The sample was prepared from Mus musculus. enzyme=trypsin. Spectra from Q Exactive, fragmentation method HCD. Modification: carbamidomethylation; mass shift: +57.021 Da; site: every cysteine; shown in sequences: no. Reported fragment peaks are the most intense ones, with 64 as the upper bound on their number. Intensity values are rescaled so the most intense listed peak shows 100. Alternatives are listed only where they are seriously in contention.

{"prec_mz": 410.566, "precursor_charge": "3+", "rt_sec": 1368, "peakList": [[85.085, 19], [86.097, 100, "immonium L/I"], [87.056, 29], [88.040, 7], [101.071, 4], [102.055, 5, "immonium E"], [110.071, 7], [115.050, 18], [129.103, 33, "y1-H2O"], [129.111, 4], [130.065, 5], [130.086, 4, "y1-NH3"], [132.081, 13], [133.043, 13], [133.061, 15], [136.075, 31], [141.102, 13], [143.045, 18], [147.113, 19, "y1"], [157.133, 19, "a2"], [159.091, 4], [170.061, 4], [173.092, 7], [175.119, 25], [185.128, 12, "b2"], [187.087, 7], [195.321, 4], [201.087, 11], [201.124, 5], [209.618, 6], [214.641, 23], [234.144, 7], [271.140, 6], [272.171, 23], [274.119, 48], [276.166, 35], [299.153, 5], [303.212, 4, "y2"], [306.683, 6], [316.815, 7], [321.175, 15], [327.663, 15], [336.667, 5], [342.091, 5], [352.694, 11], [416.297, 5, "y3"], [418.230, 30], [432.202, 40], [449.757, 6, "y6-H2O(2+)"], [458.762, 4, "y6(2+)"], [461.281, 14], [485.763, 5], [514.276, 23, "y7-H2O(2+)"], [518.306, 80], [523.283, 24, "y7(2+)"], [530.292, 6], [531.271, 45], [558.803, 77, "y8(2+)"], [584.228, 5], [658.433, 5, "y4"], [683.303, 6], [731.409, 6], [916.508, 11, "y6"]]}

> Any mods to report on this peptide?
Affirmative: a diglycine remnant of ubiquitin on K6.

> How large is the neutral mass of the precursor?
Result 1228.676 Da; calc: (m/z − 1.00728) × 3.

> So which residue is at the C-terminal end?
Lysine [K].

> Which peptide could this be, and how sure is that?
LAEEEK[+114.0429]LRK - near certain, 99%

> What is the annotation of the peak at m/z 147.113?
m/z 147.113 is labelled y1, which refers to the last residue (K), charge 1+.

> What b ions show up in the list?
b2.